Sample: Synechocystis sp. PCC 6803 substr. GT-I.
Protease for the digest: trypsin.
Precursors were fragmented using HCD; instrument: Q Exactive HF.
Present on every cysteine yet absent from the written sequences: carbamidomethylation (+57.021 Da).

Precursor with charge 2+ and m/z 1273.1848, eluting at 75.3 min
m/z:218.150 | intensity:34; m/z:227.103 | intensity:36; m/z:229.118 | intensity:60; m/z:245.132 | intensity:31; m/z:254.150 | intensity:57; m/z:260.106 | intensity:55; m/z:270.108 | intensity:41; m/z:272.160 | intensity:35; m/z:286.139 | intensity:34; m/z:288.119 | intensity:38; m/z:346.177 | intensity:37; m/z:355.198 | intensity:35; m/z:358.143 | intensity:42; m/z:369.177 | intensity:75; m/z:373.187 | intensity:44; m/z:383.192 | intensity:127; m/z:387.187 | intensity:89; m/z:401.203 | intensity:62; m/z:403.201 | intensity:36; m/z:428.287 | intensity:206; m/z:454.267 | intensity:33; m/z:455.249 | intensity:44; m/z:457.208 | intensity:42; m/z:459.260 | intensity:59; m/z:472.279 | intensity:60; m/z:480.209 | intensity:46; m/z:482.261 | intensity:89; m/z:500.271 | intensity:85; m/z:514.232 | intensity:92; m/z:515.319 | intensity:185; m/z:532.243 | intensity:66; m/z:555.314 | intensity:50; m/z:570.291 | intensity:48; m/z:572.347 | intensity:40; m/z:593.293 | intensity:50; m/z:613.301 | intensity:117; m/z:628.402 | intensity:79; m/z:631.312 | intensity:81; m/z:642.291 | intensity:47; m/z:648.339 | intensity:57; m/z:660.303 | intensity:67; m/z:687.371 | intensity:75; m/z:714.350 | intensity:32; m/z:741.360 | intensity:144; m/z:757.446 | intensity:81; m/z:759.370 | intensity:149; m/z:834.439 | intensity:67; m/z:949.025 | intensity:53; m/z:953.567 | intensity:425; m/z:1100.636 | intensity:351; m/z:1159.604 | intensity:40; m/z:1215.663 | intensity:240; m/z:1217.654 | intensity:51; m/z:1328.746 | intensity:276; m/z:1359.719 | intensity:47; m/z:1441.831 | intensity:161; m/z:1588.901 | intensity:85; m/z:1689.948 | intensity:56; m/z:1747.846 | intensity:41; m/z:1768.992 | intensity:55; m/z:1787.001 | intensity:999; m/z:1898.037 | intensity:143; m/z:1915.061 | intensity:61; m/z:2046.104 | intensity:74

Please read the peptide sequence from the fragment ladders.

Precursor m/z 1273.1848 at 2+ works out to 2544.355 Da neutral mass.

y series from the C-terminal end, starting value H2O + H+ (19.018):
y2 218.150: +199.132 = possibly A + K
y4 428.287: +210.137 = possibly L/I + P
y5 515.319: +87.032 = S
y6 628.402: +113.083 = L/I
y7 757.446: +129.044 = E
y9 953.567: +196.121 = possibly P + V
y10 1100.636: +147.069 = F
y11 1215.663: +115.027 = D
y12 1328.746: +113.083 = L/I
y13 1441.831: +113.085 = L/I
y14 1588.901: +147.070 = F
y15 1689.948: +101.047 = T
y16 1787.001: +97.053 = P
y17 1915.061: +128.060 = Q
y18 2046.104: +131.043 = M
Whole peptide (MH+) minus the last y ion: 499.26 = a gap, not read here

b ladder as read from the N-terminus, with a proton (1.007) as the base:
b2 229.118: +228.111 = possibly D + L/I, or E + V, or M + P
b3 286.139: +57.021 = G
b4 387.187: +101.048 = T
b5 500.271: +113.084 = L/I
b6 631.312: +131.041 = M
b7 759.370: +128.058 = Q

Putting the steps together: <228.111>GTLMQPTFLLDF<196.121>ELS<210.137><199.132>. This is not a full sequence. Mass does not tell L from I, so L stands for either.

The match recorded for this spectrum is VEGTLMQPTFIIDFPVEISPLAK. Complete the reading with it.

Gap 228.111 -> VE (228.111)
Gap 196.121 -> PV (196.121)
Gap 210.137 -> PL (210.137)
Gap 199.132 -> AK (199.132)
The whole peptide comes to 2544.355 Da, against 2544.355 measured.

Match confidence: near certain
Assignments: 218.15 y2; 229.12 b2; 245.13 int(LM); 254.15 int(GTL-H2O); 260.11 int(MQ); 270.11 int(EGT-H2O); 272.16 int(GTL); 286.14 b3; 288.12 int(EGT); 346.18 int(TLM); 369.18 b4-H2O; 373.19 int(LMQ); 387.19 b4; 401.20 int(EGTL); 403.20 int(GTLM); 428.29 y4; 459.26 int(PTFI); 472.28 a5; 482.26 b5-H2O; 500.27 b5; 515.32 y5; 572.35 int(PTFII); 613.30 b6-H2O; 628.40 y6; 631.31 b6; 687.37 int(PTFIID); 741.36 b7-H2O; 757.45 y7; 759.37 b7; 949.03 y17-H2O++; 953.57 y9; 1100.64 y10; 1215.66 y11; 1328.75 y12; 1441.83 y13; 1588.90 y14; 1689.95 y15; 1768.99 y16-H2O; 1787.00 y16; 1898.04 y17-NH3; 1915.06 y17; 2046.10 y18